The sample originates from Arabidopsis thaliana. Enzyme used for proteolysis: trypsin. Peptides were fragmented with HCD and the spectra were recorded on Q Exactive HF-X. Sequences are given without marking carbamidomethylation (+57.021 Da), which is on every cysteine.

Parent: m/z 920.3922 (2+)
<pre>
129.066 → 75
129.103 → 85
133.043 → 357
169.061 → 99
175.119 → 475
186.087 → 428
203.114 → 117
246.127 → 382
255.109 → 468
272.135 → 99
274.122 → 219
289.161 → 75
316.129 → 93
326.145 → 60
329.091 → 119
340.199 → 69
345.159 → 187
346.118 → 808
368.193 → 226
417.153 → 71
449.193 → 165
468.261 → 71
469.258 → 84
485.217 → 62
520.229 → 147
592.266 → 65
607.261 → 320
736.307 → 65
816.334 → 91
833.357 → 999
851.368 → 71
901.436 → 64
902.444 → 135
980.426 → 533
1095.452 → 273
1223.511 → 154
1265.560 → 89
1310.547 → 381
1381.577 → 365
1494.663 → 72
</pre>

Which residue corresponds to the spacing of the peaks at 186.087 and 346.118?
The gap comes to 160.031. The residue that fits is cysteine (C) with carbamidomethylation, residue mass 160.031.

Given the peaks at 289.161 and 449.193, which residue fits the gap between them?
Observed difference: 160.032. Matching residue: cysteine (C) with carbamidomethylation. Residue mass: 160.031.

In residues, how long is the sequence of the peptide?
16 residues in total.

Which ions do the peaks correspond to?
y1 +R (175.119) | y2 +N (289.161) | y3 +C (449.193) | y4 +A (520.229) | y5 +S (607.261) | y6 +E (736.307) | y7 +P (833.357) | y8 +F (980.426) | y9 +D (1095.452) | y10 +Q (1223.511) | y11 +S (1310.547) | y12 +A (1381.577) | y13 +I (1494.663) | b2 +GQ (186.087) | b3 +C (346.118) | y2-NH3 (272.135) | y7-NH3 (816.334) | b2-NH3 (169.061) | b3-NH3 (329.091) | int(CI-CO) (246.127) | int(CI) (274.122) | int(CIA) (345.159) | C(cam) immonium (133.043)

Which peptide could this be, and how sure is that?
GQCIASQDFPESACNR
Chance of being right: 99%
Next best: none found

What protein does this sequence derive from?
Subtilisin-like protease SBT1.5 (SBT1.5, Q9LUM3), residues 161 to 176; the same sequence is also encoded elsewhere (other genes: 2).